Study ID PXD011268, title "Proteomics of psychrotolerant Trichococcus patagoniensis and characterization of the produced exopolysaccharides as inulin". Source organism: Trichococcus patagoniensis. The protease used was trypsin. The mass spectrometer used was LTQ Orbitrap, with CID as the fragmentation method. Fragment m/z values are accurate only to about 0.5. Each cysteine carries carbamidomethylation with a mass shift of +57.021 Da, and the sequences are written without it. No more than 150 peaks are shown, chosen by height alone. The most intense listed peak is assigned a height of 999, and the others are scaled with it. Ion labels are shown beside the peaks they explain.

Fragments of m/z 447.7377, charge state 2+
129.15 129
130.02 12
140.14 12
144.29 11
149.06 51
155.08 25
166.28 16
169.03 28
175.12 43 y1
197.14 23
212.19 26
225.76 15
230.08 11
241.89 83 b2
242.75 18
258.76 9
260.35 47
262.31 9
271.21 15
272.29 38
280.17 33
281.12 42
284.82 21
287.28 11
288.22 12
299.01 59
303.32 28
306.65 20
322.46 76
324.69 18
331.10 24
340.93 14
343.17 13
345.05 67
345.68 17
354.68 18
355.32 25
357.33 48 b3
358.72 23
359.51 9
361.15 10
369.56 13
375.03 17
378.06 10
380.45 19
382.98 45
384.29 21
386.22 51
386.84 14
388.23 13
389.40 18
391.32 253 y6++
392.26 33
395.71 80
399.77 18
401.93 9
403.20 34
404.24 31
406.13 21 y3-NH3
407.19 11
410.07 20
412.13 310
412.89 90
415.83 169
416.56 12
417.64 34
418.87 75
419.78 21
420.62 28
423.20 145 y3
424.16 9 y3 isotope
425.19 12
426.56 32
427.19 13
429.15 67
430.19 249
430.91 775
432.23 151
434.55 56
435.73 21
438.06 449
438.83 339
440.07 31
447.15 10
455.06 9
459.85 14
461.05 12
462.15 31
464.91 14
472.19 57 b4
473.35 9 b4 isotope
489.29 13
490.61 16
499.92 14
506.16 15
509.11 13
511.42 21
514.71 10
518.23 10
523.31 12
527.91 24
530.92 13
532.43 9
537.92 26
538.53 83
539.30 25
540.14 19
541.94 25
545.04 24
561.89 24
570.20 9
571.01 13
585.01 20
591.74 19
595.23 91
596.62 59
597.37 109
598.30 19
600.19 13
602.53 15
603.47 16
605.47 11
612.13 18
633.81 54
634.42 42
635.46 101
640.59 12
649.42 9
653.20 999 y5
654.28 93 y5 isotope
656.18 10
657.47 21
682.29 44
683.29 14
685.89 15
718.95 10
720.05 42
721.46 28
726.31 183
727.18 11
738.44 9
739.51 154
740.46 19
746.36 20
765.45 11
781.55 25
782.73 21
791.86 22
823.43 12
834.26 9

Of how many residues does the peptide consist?
A total of 7 residues.

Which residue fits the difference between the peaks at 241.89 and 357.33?
The spacing of 115.44 matches aspartate (D), whose residue mass is 115.03.

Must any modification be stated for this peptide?
None.

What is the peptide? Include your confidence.
1. LKDDTFR (prob. 0.99)

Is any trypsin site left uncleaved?
1; cleavage was missed after K2.

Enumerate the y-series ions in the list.
y1, y3, y5 and y6.

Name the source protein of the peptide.
Galactose mutarotase-like enzyme (C8U37_10823, A0A2T5IKV4), residues 56 to 62.